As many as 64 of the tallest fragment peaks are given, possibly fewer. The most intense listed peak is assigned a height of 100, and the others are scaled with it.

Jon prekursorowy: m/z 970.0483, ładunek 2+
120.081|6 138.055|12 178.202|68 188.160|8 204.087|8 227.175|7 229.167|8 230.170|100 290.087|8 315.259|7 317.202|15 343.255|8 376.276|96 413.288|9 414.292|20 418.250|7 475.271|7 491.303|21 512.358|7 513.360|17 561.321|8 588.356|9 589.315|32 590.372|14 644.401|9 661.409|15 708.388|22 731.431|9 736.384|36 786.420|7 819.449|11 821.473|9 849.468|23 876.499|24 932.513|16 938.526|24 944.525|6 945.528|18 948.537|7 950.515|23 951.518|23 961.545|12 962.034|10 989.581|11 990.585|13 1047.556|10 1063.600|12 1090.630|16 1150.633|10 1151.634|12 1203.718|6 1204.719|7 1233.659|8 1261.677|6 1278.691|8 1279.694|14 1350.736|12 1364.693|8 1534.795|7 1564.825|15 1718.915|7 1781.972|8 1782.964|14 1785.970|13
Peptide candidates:
#1 [TMT6plex]-STGNFLTLSQAVDK[TMT6plex] (prob. 99%)
PTMs: a TMT 6/10/11-plex tag on the N-terminus and a TMT 6/10/11-plex tag on K14 | Error: -0.4 ppm | Matched intensity: 59% | Bond coverage: 13 of 13 | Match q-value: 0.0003 | Protein: Leucine--tRNA ligase, cytoplasmic (Lars1, Q8BMJ2) | Position in protein: 722-735 | Protein's organism: Mus musculus | Observed mass: 1938.082 Da | Stretches of unproven order: none
Peak assignments:
120.081|6(immonium F) 138.055|12(?) 178.202|68(?) 188.160|8(?) 204.087|8(?) 227.175|7(?) 229.167|8(?) 230.170|100(whole tag) 290.087|8(?) 315.259|7(?) 317.202|15(b1) 343.255|8(?) 376.276|96(y1) 413.288|9(?) 414.292|20(?) 418.250|7(b2) 475.271|7(b3) 491.303|21(y2) 512.358|7(?) 513.360|17(?) 561.321|8(a4) 588.356|9(?) 589.315|32(b4) 590.372|14(y3) 644.401|9(?) 661.409|15(y4) 708.388|22(a5) 731.431|9(?) 736.384|36(b5) 786.420|7(?) 819.449|11(?) 821.473|9(a6) 849.468|23(b6) 876.499|24(y6) 932.513|16(b7-18) 938.526|24(?) 944.525|6(?) 945.528|18(?) 948.537|7(?) 950.515|23(b7) 951.518|23(b7 13C) 961.545|12(precursor-17^2+) 962.034|10(?) 989.581|11(y7) 990.585|13(y7 13C) 1047.556|10(?) 1063.600|12(b8) 1090.630|16(y8) 1150.633|10(b9) 1151.634|12(b9 13C) 1203.718|6(y9) 1204.719|7(y9 13C) 1233.659|8(?) 1261.677|6(?) 1278.691|8(b10) 1279.694|14(?) 1350.736|12(?) 1364.693|8(?) 1534.795|7(?) 1564.825|15(?) 1718.915|7(?) 1781.972|8(?) 1782.964|14(?) 1785.970|13(?)

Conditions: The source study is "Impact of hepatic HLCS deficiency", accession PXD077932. The specimen is from Mus musculus. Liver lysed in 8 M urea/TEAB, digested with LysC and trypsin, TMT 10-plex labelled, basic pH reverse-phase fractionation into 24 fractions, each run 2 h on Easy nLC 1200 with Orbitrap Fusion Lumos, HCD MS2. Sample conditions: run type: fraction series; material: liver; genotype: Hlcs floxed; time: 24 h fasted; tmt mix: eGFP-injected control and iCre-injected Hlcs liver knockout; fraction: 9. Enzyme: trypsin. Recorded with HCD fragmentation (instrument: Orbitrap Fusion Lumos).